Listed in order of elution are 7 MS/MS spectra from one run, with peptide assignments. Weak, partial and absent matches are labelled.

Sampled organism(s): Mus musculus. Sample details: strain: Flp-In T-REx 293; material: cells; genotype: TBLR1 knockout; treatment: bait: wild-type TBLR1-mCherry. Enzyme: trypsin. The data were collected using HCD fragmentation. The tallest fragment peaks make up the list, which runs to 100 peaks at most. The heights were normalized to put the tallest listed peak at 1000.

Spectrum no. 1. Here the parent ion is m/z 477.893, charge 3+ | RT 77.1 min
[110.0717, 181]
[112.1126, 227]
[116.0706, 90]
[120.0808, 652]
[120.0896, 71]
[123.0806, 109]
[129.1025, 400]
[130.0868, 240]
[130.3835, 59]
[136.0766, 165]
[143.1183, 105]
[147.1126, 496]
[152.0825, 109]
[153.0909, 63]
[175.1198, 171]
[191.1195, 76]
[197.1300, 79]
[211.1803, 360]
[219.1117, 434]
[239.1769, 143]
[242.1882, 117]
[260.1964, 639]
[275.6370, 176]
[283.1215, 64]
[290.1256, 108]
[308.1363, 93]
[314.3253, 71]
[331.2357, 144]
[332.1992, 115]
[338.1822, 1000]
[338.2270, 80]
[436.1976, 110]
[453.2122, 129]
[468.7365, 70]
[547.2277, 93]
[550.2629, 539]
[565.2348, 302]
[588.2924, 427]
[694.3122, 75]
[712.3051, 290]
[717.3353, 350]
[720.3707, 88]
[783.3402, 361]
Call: [+42.0106]-HQQEFAVPDYR - 85%
What each peak is:
m/z 110.0717: immonium H
m/z 120.0808: immonium F
m/z 136.0766: immonium Y
m/z 152.0825: a1
m/z 175.1198: y1
m/z 191.1195: internal FA-CO
m/z 197.1300: internal VP
m/z 219.1117: internal FA
m/z 275.6370: y4(2+)
m/z 283.1215: b4(2+)
m/z 290.1256: b2-H2O
m/z 308.1363: b2
m/z 338.1822: y2
m/z 436.1976: b3
m/z 453.2122: y3
m/z 547.2277: b4-H2O
m/z 550.2629: y4
m/z 565.2348: b4
m/z 712.3051: b5
m/z 720.3707: y6
m/z 783.3402: b6

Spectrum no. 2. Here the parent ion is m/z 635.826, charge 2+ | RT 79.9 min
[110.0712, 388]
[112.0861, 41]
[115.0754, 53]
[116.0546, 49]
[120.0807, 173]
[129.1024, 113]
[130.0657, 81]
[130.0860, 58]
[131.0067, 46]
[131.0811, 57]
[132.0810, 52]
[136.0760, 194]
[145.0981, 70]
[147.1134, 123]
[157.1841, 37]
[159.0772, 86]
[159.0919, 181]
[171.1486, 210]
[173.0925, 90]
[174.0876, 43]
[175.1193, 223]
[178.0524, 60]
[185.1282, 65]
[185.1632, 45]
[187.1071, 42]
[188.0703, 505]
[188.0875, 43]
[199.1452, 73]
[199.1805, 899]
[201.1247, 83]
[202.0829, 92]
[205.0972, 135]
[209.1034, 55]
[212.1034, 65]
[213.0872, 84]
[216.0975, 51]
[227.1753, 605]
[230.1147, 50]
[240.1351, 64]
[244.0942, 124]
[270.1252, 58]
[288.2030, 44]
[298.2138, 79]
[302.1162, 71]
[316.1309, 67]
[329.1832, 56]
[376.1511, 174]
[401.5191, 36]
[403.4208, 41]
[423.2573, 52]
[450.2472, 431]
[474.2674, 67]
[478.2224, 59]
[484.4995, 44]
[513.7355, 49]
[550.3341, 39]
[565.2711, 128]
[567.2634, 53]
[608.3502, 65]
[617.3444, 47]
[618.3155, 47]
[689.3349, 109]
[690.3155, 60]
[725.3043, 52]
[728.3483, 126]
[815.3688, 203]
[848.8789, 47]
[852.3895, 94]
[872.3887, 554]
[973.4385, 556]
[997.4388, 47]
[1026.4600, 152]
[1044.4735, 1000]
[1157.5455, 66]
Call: LLATGSYDGFAR - 99%
What each peak is:
m/z 112.0861: immonium R-NH3
m/z 120.0807: immonium F
m/z 131.0811: internal TG-CO
m/z 136.0760: immonium Y
m/z 145.0981: internal AT-CO
m/z 159.0772: internal TG
m/z 173.0925: internal AT
m/z 175.1193: y1
m/z 185.1282: internal LA
m/z 199.1805: a2
m/z 205.0972: internal GF
m/z 212.1034: internal ATG-H2O
m/z 227.1753: b2
m/z 230.1147: internal ATG
m/z 298.2138: b3
m/z 450.2472: y4
m/z 478.2224: y9-H2O(2+)
m/z 513.7355: y10-H2O(2+)
m/z 565.2711: y5
m/z 815.3688: y7
m/z 872.3887: y8
m/z 973.4385: y9
m/z 1026.4600: y10-H2O
m/z 1044.4735: y10
m/z 1157.5455: y11

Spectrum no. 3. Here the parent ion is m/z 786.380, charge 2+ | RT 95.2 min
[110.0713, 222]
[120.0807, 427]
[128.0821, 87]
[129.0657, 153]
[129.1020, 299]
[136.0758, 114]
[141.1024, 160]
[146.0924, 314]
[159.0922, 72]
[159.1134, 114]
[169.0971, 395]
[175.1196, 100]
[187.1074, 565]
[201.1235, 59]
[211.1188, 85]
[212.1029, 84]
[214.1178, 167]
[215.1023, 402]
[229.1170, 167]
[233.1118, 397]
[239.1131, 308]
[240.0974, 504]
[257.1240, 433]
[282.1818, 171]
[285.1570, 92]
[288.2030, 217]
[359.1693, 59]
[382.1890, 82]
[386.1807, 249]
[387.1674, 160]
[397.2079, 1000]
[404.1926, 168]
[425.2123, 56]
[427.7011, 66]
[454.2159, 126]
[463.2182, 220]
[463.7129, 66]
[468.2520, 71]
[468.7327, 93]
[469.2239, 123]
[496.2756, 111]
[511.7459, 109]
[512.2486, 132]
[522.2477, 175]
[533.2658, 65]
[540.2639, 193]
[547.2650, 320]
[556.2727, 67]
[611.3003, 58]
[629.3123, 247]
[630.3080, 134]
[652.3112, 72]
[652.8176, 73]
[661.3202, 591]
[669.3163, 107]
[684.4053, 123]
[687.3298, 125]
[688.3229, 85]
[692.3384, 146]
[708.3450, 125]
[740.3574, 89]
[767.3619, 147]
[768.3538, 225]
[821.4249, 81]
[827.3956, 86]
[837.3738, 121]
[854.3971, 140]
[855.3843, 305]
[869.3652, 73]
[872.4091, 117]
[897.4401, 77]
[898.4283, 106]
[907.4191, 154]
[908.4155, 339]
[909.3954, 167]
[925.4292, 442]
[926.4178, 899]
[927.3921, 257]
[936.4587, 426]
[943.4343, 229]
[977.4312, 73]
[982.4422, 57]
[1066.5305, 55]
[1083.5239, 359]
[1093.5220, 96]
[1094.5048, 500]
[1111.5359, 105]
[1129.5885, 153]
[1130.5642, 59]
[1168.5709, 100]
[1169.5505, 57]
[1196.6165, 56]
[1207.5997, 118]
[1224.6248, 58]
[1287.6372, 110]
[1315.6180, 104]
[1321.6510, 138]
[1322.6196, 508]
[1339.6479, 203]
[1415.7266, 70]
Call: QQFPFHSAPALDVD - 99%
What each peak is:
m/z 110.0713: immonium H
m/z 120.0807: immonium F
m/z 141.1024: internal AP-CO
m/z 169.0971: internal AP
m/z 201.1235: internal LD-CO
m/z 215.1023: y2-H2O
m/z 229.1170: internal LD
m/z 233.1118: y2
m/z 239.1131: b2-H2O
m/z 240.0974: b2-NH3
m/z 257.1240: b2
m/z 282.1818: internal PAL
m/z 382.1890: internal PFH
m/z 386.1807: b3-H2O
m/z 387.1674: b3-NH3
m/z 397.2079: internal PALD
m/z 404.1926: b3
m/z 427.7011: b7-H2O(2+)
m/z 463.2182: b8-H2O(2+)
m/z 463.7129: b8-NH3(2+)
m/z 469.2239: internal PFHS
m/z 496.2756: internal PALDV
m/z 511.7459: b9-H2O(2+)
m/z 512.2486: b9-H2O(2+) iso1
m/z 547.2650: b10-H2O(2+)
m/z 556.2727: b10(2+)
m/z 611.3003: y6-H2O
m/z 629.3123: y6
m/z 630.3080: b5-H2O
m/z 661.3202: b12-H2O(2+)
m/z 767.3619: b6-H2O
m/z 768.3538: b6-NH3
m/z 854.3971: b7-H2O
m/z 855.3843: b7-NH3
m/z 872.4091: b7
m/z 925.4292: b8-H2O
m/z 926.4178: b8-NH3
m/z 943.4343: b8
m/z 1093.5220: b10-H2O
m/z 1094.5048: b10-NH3
m/z 1111.5359: b10
m/z 1168.5709: y11
m/z 1196.6165: a11
m/z 1207.5997: b11-NH3
m/z 1224.6248: b11
m/z 1315.6180: y12
m/z 1321.6510: b12-H2O
m/z 1322.6196: b12-NH3
m/z 1339.6479: b12

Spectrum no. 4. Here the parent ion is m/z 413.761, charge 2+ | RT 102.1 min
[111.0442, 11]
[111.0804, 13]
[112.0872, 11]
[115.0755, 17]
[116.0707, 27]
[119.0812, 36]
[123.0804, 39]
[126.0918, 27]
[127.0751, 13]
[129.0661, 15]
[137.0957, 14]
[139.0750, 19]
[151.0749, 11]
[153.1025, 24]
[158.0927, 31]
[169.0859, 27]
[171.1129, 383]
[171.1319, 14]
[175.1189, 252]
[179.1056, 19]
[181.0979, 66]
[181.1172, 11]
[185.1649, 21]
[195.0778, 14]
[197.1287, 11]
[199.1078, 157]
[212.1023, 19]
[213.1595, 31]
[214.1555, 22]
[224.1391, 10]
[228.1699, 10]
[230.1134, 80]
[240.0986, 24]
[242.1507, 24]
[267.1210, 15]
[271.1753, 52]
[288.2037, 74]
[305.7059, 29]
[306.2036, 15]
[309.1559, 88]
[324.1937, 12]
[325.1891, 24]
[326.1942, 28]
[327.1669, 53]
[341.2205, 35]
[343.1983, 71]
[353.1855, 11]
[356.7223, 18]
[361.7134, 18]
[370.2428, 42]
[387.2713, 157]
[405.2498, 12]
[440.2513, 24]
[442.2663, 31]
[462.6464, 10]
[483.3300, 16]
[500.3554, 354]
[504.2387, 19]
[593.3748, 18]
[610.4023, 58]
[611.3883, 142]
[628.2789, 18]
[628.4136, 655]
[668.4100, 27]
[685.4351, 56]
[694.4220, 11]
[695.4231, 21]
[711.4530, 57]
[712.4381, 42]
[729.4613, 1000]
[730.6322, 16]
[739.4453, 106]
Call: PTQLVLR - 99%
What each peak is:
m/z 112.0872: immonium R-NH3
m/z 158.0927: y1-NH3
m/z 171.1129: a2
m/z 175.1189: y1
m/z 181.0979: b2-H2O
m/z 185.1649: internal LV-CO
m/z 199.1078: b2
m/z 212.1023: internal TQ-H2O
m/z 213.1595: internal LV
m/z 214.1555: internal QL-CO
m/z 230.1134: internal TQ
m/z 242.1507: internal QL
m/z 271.1753: y2-NH3
m/z 288.2037: y2
m/z 309.1559: b3-H2O
m/z 325.1891: internal TQL-H2O
m/z 327.1669: b3
m/z 341.2205: internal QLV
m/z 343.1983: internal TQL
m/z 356.7223: y6-NH3(2+)
m/z 370.2428: y3-NH3
m/z 387.2713: y3
m/z 405.2498: precursor-NH3(2+)
m/z 440.2513: b4
m/z 442.2663: internal TQLV
m/z 483.3300: y4-NH3
m/z 500.3554: y4
m/z 611.3883: y5-NH3
m/z 628.4136: y5
m/z 711.4530: y6-H2O
m/z 712.4381: y6-NH3
m/z 729.4613: y6

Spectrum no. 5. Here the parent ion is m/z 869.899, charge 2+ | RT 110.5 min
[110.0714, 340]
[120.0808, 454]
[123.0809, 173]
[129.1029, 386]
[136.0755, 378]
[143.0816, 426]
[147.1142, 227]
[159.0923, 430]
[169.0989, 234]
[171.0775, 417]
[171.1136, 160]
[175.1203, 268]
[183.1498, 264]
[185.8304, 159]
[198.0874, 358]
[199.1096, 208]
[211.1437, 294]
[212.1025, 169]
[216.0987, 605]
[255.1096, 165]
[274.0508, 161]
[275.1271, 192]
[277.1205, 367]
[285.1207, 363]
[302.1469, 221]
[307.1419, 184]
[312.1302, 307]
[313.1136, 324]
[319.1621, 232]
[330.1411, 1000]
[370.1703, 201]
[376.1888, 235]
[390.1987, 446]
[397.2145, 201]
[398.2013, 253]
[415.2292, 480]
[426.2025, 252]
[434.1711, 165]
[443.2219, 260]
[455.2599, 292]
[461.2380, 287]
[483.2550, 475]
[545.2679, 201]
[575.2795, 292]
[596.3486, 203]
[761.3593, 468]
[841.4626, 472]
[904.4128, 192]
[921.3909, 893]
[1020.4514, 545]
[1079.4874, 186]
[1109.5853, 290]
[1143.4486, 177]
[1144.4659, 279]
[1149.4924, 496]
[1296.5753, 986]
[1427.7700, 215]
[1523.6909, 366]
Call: [+57.0215]-GTGGIFEVC[+57.0215]WNAAGDK - 65%
What each peak is:
m/z 120.0808: immonium F
m/z 129.1029: y1-H2O
m/z 143.0816: internal AA
m/z 147.1142: y1
m/z 159.0923: immonium W
m/z 171.1136: internal GI
m/z 198.0874: b2-H2O
m/z 216.0987: b2
m/z 255.1096: b3-H2O
m/z 277.1205: internal FE
m/z 302.1469: a4
m/z 312.1302: b4-H2O
m/z 319.1621: y3
m/z 330.1411: b4
m/z 376.1888: internal FEV
m/z 390.1987: y4
m/z 415.2292: a5
m/z 443.2219: b5
m/z 461.2380: y5
m/z 575.2795: y6
m/z 761.3593: y7
m/z 921.3909: y8
m/z 1020.4514: y9
m/z 1149.4924: y10
m/z 1296.5753: y11
m/z 1523.6909: y14

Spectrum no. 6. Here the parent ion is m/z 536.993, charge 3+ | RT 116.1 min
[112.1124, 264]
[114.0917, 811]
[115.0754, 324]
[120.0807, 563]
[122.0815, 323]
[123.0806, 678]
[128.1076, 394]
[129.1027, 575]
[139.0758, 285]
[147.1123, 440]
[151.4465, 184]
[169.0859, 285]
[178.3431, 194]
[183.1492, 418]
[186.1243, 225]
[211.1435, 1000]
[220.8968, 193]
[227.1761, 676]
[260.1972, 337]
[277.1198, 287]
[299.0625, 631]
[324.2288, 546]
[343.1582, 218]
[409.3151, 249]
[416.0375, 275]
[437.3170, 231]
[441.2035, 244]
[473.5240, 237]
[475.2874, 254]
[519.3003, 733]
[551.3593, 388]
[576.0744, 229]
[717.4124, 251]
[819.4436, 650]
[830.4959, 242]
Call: [+26.0157]-IALLNVELELKAEK - 90%
What each peak is:
m/z 112.1124: a1
m/z 129.1027: y1-H2O
m/z 147.1123: y1
m/z 183.1492: a2
m/z 211.1435: b2
m/z 324.2288: b3
m/z 343.1582: internal NVE
m/z 409.3151: a4
m/z 437.3170: b4
m/z 475.2874: y4
m/z 551.3593: b5
m/z 717.4124: y6
m/z 830.4959: y7

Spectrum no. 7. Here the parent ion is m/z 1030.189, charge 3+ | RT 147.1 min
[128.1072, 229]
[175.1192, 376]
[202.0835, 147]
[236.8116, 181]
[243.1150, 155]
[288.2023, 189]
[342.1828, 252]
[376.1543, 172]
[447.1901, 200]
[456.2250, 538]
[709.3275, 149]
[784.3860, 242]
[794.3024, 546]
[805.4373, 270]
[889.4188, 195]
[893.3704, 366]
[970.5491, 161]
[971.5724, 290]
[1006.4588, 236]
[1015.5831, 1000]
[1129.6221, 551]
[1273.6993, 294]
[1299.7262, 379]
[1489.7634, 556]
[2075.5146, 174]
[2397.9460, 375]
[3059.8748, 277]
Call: [+42.0106]-AFADAM[+15.9949]EVIPSTLAENAGLNPISTVTELR - 30%
What each peak is:
m/z 175.1192: y1
m/z 243.1150: b2-H2O
m/z 288.2023: y2
m/z 376.1543: internal M[+15.9949]EV
m/z 447.1901: b4
m/z 794.3024: b7
m/z 805.4373: y7
m/z 893.3704: b8
m/z 1006.4588: b9
m/z 1015.5831: y9
m/z 1129.6221: y10
m/z 1299.7262: y12